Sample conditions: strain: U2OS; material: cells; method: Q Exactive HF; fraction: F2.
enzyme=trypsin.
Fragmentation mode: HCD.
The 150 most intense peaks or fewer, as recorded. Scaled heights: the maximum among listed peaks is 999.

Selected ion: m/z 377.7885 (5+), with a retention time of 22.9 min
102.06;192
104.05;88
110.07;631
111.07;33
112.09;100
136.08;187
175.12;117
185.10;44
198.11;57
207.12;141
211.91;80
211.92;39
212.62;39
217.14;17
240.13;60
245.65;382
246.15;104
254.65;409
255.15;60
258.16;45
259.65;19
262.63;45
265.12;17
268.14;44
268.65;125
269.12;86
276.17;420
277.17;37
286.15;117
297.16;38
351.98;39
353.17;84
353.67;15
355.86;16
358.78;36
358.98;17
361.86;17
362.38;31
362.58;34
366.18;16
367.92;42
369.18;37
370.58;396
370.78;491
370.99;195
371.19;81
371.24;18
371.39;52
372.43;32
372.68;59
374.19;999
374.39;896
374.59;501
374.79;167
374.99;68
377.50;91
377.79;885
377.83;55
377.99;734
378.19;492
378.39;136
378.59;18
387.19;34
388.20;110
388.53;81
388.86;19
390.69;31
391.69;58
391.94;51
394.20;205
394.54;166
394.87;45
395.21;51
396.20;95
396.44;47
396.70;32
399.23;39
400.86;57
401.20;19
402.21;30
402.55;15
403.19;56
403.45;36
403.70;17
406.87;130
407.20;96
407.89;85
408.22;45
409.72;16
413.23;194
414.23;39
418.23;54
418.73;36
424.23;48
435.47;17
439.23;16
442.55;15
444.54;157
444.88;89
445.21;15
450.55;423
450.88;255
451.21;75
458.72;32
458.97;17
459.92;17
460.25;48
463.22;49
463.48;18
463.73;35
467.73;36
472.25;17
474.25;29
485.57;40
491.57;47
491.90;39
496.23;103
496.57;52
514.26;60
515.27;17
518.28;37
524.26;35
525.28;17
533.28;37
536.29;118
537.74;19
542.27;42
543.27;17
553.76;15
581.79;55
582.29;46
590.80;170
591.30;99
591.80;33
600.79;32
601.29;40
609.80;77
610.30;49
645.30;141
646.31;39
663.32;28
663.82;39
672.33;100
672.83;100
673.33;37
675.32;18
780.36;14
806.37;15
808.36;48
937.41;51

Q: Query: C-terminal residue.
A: Residue: arginine (R).

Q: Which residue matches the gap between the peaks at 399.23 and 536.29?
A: The match is histidine (H): gap 137.06, residue mass 137.06.

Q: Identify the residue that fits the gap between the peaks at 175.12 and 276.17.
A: The match is threonine (T): gap 101.05, residue mass 101.05.

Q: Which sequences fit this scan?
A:
* ERLHMLREDYEHTR: 0.99

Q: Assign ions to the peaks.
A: 175.12 is y1, 276.17 is y2, 413.23 is y3, 207.12 is y3++, 542.27 is y4, 353.17 is y5++, 609.80 is y9++, 406.87 is y9+++, 675.32 is y10++, 450.55 is y10+++, 496.23 is y11+++, 351.98 is y13^5, 286.15 is b2, 399.23 is b3, 536.29 is b4, 268.65 is b4++, 355.86 is b8+++, 590.80 is b9++, 394.20 is b9+++, 672.33 is b10++, 491.57 is b11+++, 395.21 is y3-H2O, 396.20 is y3-NH3, 198.11 is y3-H2O++, 524.26 is y4-H2O, 262.63 is y4-H2O++, 600.79 is y9-H2O++, 601.29 is y9-NH3++, 268.14 is b2-H2O, 269.12 is b2-NH3, 518.28 is b4-H2O, 259.65 is b4-H2O++, 460.25 is b7-NH3++, 581.79 is b9-H2O++, 663.32 is b10-H2O++, 102.06 is a1, 258.16 is a2, 371.24 is a3, 374.19 is parent-H2O^5, 374.39 is parent-NH3^5, 377.79 is parent^5, 514.26 is int LRED, 104.05 is Imm-M, 110.07 is Imm-H, 112.09 is Imm-R-NH3, 136.08 is Imm-Y, 111.07 is Imm-H iso1, 277.17 is y2 iso1, 353.67 is y5++ iso1, 374.59 is parent-NH3^5 iso1, 374.79 is parent-NH3^5 iso2, 374.99 is parent-NH3^5 iso3, 377.99 is parent^5 iso1, 378.19 is parent^5 iso2, 378.39 is parent^5 iso3, 394.54 is b9+++ iso1, 394.87 is b9+++ iso2, 407.20 is y9+++ iso1, 414.23 is y3 iso1, 450.88 is y10+++ iso1, 451.21 is y10+++ iso2, 491.90 is b11+++ iso1, 496.57 is y11+++ iso1, 515.27 is int LRED iso1, 582.29 is b9-H2O++ iso1, 591.30 is b9++ iso1, 591.80 is b9++ iso2, 610.30 is y9++ iso1, 663.82 is b10-H2O++ iso1, 672.83 is b10++ iso1, 673.33 is b10++ iso2